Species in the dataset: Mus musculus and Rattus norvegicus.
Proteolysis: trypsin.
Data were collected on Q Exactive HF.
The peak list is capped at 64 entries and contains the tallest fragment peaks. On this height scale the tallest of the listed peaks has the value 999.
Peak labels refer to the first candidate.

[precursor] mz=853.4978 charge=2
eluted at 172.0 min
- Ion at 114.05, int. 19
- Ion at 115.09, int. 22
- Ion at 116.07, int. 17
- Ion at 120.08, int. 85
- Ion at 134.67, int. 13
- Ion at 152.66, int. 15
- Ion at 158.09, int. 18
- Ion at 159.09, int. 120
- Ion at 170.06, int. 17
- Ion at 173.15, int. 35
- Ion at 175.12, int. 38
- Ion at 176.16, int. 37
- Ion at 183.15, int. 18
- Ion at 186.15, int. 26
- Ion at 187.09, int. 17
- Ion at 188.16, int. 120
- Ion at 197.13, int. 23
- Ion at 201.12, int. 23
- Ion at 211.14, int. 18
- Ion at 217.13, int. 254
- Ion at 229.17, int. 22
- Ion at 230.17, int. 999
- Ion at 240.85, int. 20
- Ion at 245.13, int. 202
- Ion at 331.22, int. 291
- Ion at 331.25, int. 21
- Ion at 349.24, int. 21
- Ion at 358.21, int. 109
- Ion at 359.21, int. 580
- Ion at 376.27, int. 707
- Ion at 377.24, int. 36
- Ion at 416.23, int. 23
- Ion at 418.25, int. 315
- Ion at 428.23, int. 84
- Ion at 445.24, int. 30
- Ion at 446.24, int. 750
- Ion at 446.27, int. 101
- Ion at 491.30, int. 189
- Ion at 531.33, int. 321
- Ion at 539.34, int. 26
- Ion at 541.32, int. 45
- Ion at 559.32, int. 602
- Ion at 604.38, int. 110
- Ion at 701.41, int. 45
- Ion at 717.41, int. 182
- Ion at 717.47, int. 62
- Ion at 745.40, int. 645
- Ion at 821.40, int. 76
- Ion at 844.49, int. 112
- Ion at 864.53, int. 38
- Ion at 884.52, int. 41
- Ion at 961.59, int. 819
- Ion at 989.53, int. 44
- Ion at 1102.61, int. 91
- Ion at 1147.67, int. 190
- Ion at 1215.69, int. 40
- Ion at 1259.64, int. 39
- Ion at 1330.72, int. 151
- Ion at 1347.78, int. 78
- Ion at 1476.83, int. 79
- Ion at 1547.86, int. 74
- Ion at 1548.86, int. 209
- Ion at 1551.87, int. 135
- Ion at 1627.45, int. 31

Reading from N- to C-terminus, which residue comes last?
Lysine (K)

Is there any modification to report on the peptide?
Yes, report a TMT 6/10/11-plex tag on the N-terminus and a TMT 6/10/11-plex tag on K10.

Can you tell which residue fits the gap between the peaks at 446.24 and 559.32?
The peaks are 113.08 apart, matching leucine or isoleucine (L/I) with residue mass 113.08.

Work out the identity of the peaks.
120.08  F immonium
159.09  W immonium
201.12  internal-SL
217.13  internal-PF-CO
230.17  tag ion
245.13  internal-PF
331.22  a1
358.21  internal-PFL
359.21  b1
376.27  y1
418.25  a2
428.23  b2-H2O
446.24  b2
491.30  y2
531.33  a3
541.32  b3-H2O
559.32  b3
604.38  y3
717.41  a4
717.47  y4
745.40  b4
844.49  precursor-H2O(2+)
864.53  y5
961.59  y6
989.53  b6
1102.61  b7
1147.67  y7
1215.69  b8
1330.72  b9
1347.78  y9

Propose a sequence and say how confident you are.
[TMT6plex]-ESLWPFLIDK[TMT6plex]
Posterior probability: 99%

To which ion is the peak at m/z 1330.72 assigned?
You are looking at b9 at m/z 1330.72, which corresponds to the first 9 residues (ESLWPFLID), charge 1+.